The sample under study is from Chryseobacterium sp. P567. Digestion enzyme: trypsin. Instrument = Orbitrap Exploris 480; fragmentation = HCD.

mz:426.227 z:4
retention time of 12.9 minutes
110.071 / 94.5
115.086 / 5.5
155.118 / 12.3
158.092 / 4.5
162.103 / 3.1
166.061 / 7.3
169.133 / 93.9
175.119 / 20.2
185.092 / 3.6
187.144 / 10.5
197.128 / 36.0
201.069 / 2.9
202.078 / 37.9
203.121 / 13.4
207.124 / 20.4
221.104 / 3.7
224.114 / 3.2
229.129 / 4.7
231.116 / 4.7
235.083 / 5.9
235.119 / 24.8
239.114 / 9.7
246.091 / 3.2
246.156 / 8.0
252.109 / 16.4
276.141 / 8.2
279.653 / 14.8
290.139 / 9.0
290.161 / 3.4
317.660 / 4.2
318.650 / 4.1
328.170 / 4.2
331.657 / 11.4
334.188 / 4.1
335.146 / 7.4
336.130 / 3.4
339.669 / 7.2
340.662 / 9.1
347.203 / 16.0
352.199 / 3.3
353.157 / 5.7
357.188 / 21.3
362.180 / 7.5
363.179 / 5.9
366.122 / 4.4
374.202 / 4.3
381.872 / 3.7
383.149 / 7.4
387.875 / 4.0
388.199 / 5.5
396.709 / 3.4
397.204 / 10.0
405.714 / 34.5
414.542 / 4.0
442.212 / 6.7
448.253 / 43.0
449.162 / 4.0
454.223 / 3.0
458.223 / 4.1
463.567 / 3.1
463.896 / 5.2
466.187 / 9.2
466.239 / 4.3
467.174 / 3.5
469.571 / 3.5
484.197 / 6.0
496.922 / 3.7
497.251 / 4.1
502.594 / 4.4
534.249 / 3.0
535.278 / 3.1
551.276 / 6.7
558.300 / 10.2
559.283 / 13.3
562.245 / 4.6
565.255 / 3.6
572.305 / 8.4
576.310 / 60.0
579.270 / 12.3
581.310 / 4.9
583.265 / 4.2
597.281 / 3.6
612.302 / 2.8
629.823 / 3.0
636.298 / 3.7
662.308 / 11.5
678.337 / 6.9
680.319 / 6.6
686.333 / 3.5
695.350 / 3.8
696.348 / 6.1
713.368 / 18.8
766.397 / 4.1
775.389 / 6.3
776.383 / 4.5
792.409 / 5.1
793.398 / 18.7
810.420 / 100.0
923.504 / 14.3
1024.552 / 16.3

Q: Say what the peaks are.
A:
| m/z | ion |
|---|---|
| 110.071 | Imm-H |
| 158.092 | y1-NH3 |
| 169.133 | a2 |
| 175.119 | y1 |
| 197.128 | b2 |
| 203.121 | internal-VM-CO |
| 207.124 | internal-PH-CO |
| 221.104 | internal-HT-H2O |
| 224.114 | internal-NH-CO |
| 229.129 | y2-NH3 |
| 231.116 | internal-VM |
| 235.119 | internal-PH |
| 239.114 | internal-HT |
| 246.091 | internal-MN |
| 246.156 | y2 |
| 252.109 | internal-NH |
| 279.653 | y5-H2O^2 |
| 328.170 | internal-PVM |
| 334.188 | internal-HTI-H2O |
| 335.146 | internal-NHT-H2O |
| 339.669 | b6^2 |
| 347.203 | y3 |
| 352.199 | internal-HTI |
| 353.157 | internal-NHT |
| 357.188 | y6^2 |
| 363.179 | internal-PHQ |
| 383.149 | internal-MNH |
| 387.875 | y10^3 |
| 396.709 | y7-H2O^2 |
| 397.204 | y7-NH3^2 |
| 405.714 | y7^2 |
| 442.212 | internal-PVMN |
| 448.253 | y4 |
| 466.239 | internal-NHTI |
| 469.571 | y12^3 |
| 484.197 | internal-MNHT |
| 502.594 | y13^3 |
| 558.300 | y5-H2O |
| 559.283 | y5-NH3 |
| 572.305 | y10-H2O^2 |
| 576.310 | y5 |
| 579.270 | internal-PVMNH |
| 581.310 | y10^2 |
| 629.823 | y11-NH3^2 |
| 678.337 | b6 |
| 680.319 | internal-PVMNHT |
| 696.348 | y6-NH3 |
| 713.368 | y6 |
| 792.409 | y7-H2O |
| 793.398 | y7-NH3 |
| 810.420 | y7 |
| 923.504 | y8 |
| 1024.552 | y9 |

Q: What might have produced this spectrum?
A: VPVMNHTIPHQTTAR (prob. 0.99)

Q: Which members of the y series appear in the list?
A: y1, y2, y3, y4, y5, y6, y7, y8, y9, y10, y12 and y13.

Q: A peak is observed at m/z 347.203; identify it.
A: It is y3 at m/z 347.203: the last 3 residues (TAR), charge 1+.

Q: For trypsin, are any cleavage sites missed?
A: The peptide contains none.

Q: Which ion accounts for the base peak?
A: Identity of m/z 810.420: y7 - the last 7 residues (PHQTTAR), charge 1+.